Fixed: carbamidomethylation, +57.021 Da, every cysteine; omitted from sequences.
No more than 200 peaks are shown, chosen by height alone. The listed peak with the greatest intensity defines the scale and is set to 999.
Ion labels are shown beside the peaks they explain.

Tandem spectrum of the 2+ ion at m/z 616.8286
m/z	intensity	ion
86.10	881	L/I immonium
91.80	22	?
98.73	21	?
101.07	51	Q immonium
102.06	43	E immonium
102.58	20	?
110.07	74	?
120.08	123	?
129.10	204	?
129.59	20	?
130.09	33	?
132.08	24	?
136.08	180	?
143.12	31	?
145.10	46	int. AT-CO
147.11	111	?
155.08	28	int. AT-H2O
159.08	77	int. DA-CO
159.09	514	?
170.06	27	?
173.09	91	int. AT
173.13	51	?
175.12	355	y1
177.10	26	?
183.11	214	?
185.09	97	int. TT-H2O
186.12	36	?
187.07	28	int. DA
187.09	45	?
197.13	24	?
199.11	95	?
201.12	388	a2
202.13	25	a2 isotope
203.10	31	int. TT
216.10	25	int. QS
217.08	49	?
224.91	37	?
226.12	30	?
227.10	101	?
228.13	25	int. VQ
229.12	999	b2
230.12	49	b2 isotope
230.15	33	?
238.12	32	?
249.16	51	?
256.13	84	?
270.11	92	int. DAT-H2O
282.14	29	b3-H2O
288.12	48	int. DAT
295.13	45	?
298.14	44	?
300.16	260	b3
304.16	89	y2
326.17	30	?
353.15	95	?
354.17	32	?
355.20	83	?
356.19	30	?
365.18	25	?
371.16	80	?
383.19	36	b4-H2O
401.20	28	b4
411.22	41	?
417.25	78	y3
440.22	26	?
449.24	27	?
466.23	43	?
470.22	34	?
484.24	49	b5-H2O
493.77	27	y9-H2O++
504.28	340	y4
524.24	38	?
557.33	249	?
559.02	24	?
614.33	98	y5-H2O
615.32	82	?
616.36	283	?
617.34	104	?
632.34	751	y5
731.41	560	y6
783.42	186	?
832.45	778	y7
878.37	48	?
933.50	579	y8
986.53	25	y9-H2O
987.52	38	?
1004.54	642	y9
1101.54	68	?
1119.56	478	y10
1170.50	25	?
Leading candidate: IDATTVQSIER [firm]
Monoisotopic mass: 1231.6408 Da | Share of listed intensity explained: 67% | Bonds covered: 10 of 10 | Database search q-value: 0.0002 | Termini: one end was not made by the enzyme

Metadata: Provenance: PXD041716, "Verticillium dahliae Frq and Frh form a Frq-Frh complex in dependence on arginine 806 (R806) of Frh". The sample material stems from Verticillium dahliae JR2. Experimental condition: strain: JR2; material: mycelium; medium: simulated xylem medium; time: 2 days; extract: GFP pull-down eluate. Digestion was done with trypsin. For these measurements the instrument was Q Exactive HF. The peak lists were processed by MaxQuant, which moves fragments of known charge to their 1+ m/z.